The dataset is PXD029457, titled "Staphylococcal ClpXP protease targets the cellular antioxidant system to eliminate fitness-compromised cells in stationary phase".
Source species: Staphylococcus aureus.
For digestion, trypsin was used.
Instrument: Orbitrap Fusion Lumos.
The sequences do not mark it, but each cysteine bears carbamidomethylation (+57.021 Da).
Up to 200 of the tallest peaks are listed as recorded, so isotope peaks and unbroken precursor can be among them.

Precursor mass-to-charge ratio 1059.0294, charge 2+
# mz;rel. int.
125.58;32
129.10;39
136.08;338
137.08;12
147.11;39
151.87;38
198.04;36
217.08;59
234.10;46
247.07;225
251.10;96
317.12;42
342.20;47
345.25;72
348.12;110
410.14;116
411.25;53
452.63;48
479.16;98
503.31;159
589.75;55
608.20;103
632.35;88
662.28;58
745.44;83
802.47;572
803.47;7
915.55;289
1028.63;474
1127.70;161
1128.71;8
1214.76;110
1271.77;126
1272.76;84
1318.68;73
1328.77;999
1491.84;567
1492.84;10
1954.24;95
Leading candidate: MDYSEYGGSVLLGLEGTVVK (0.99)
PTMs: none
Elemental formula: C94H149N21O32S
Error: +2.1 ppm
Intensity explained: 86%
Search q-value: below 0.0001
Organism: Staphylococcus aureus
Measured neutral mass: 2116.044 Da
Stretches of unproven order: M1-D2, S4-E5, L14-E15, G16-T17
Assigned peaks: y14 1328.77, y8 802.47, y15 1491.84, y10 1028.63, Imm-Y 136.08, y9 915.55, b2 247.07, y11 1127.70, y5 503.31, y13 1271.77, b3 410.14, y12 1214.76, b5-H2O 608.20, b4-H2O 479.16, internal YS 251.10, y13 13C 1272.76, y7 745.44, y3 345.25, internal SE 217.08, y1-H2O 129.10, y1 147.11, Imm-Y 13C 137.08, y15 13C 1492.84, y11 13C 1128.71, y8 13C 803.47